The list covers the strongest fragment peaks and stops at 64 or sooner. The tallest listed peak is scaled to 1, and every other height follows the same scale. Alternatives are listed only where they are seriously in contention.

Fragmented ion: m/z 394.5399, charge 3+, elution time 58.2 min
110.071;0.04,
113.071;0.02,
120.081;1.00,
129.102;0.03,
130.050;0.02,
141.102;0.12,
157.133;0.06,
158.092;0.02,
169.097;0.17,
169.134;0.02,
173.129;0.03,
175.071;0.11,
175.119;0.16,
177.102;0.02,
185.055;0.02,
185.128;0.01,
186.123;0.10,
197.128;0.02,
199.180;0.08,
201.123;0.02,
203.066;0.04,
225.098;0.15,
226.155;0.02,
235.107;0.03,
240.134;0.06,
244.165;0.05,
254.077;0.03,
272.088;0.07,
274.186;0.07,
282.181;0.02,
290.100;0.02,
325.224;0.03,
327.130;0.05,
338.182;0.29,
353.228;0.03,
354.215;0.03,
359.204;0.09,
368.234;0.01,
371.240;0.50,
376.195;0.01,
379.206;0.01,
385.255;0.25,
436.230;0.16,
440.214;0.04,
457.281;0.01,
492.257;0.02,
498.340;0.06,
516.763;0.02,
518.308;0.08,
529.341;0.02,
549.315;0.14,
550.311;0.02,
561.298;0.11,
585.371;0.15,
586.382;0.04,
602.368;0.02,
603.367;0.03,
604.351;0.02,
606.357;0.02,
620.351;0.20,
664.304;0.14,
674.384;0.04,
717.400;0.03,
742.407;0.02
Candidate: SHLPGGDFPVR (confident)
Elemental formula: C53H80N16O15
Precursor error: -0.9 ppm
Bonds covered: 7 of 10
Precursor neutral mass: 1180.598 Da
Residues the ladder does not order: S1-H2, P4-G5, G6-D7
Annotation: 110.07 is H immonium | 120.08 is F immonium | 158.09 is y1-NH3 | 169.13 is internal PV-CO | 175.12 is y1 | 186.12 is y3++ | 197.13 is internal PV | 225.10 is b2 | 274.19 is y2 | 327.13 is internal PGGD | 338.18 is b3 | 353.23 is y3-H2O | 354.22 is y3-NH3 | 371.24 is y3 | 492.26 is b5 | 518.31 is y4 | 664.30 is b7
Probable co-eluting peptide: APAIGFGR (2+), giving 169.10 is b2 | 240.13 is b3 | 379.21 is y3 | 436.23 is y4 | 549.32 is y5 | 620.35 is y6 | 717.40 is y7

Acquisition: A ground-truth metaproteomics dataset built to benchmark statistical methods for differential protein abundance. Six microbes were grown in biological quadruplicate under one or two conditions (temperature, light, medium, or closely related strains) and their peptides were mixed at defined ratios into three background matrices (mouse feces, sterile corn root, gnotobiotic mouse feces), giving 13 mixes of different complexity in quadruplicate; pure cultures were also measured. Protease used: trypsin. Acquired on Orbitrap Exploris 480 with HCD.